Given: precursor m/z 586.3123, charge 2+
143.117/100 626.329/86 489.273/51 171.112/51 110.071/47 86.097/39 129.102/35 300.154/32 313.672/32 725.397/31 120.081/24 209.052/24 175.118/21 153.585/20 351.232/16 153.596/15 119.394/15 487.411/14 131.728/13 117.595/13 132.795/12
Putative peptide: GIEFVHAAATR (prob. 0.99)
PTMs: none
Monoisotopic mass: 1170.6146 Da
Explained intensity: 74%
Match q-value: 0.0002
Protein: Sulfide-quinone reductase (sqr, A0A0K2GHC5)
Location: 70-80
Measured neutral mass: 1170.610 Da
Labelled peaks:
| m/z | ion |
|---|---|
| 86.097 | imm. L/I |
| 110.071 | imm. H |
| 120.081 | imm. F |
| 143.117 | a2 |
| 171.112 | b2 |
| 175.118 | y1 |
| 300.154 | b3 |
| 313.672 | y6++ |
| 489.273 | y5 |
| 626.329 | y6 |
| 725.397 | y7 |

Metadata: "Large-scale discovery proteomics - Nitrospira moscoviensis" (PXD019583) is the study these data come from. Taxon: Nitrospira moscoviensis. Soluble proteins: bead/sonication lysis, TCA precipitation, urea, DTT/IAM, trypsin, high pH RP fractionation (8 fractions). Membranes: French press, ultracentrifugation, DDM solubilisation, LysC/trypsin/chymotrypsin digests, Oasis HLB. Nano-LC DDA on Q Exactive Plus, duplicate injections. Sample details: run type: fraction series; strain: M-1; genome: NZ_CP011801.1; material: cells; medium: NOB mineral salts medium with nitrite; setting: membrane bioreactor, steady state; extract: soluble protein fraction, high pH reversed-phase fractionated; fraction: high pH fraction 5. Enzymatic digestion was performed using trypsin.